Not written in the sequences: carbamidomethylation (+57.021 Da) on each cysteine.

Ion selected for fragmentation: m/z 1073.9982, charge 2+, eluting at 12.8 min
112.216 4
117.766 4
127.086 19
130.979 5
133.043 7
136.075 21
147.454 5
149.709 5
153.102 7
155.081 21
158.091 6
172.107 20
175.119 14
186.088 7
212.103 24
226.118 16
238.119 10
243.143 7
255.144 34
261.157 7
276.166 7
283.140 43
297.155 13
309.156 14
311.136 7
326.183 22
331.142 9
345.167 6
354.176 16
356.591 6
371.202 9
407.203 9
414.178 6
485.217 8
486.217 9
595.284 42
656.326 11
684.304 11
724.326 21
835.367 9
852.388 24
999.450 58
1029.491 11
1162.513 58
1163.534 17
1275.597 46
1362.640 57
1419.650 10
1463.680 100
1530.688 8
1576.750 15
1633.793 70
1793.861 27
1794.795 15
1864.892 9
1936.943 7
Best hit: GPGAACGLTSLYFQESTMTR
Confidence: 0.99
Modifications: only the fixed ones
Precursor mass error: -0.2 ppm
Matched intensity: 76%
Cleavages seen: 17 of 19
Precursor neutral mass: 2145.982 Da
Order taken from the database: G1-P2, S16-T17
Annotated peaks:
* 127.086 = a2
* 133.043 = imm(C(cam))
* 136.075 = imm(Y)
* 155.081 = b2
* 158.091 = y1-NH3
* 175.119 = y1
* 212.103 = b3
* 226.118 = int(PGA)
* 255.144 = a4
* 276.166 = y2
* 283.140 = b4
* 297.155 = int(PGAA)
* 311.136 = int(YF)
* 326.183 = a5
* 331.142 = int(CGL)
* 354.176 = b5
* 407.203 = y3
* 595.284 = y5
* 684.304 = b8
* 724.326 = y6
* 835.367 = y7-NH3
* 852.388 = y7
* 999.450 = y8
* 1162.513 = y9
* 1275.597 = y10
* 1362.640 = y11
* 1463.680 = y12
* 1576.750 = y13
* 1633.793 = y14

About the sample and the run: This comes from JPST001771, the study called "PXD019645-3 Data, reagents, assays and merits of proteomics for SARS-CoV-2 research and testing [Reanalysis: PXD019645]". Sample conditions: material: cells. Enzymatic digestion was performed using trypsin. Recorded on Orbitrap Fusion Lumos.